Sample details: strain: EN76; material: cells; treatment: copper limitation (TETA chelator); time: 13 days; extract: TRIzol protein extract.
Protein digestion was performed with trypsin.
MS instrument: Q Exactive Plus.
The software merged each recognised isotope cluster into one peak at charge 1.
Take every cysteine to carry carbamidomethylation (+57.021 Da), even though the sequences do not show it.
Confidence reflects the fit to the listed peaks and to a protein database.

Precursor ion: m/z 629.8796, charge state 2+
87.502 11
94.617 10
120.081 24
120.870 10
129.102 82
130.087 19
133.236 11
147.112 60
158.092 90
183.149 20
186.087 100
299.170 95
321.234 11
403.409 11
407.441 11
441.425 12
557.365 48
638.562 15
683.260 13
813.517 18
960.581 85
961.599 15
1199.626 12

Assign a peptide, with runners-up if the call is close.
NALFQKPVTLK (very strong, 99%)

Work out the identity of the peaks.
- immonium F, 120.08
- y1-H2O, 129.10
- y1-NH3, 130.09
- y1, 147.11
- a2, 158.09
- b2, 186.09
- b3, 299.17
- y5, 557.37
- y7, 813.52
- y8, 960.58

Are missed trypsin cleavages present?
None present.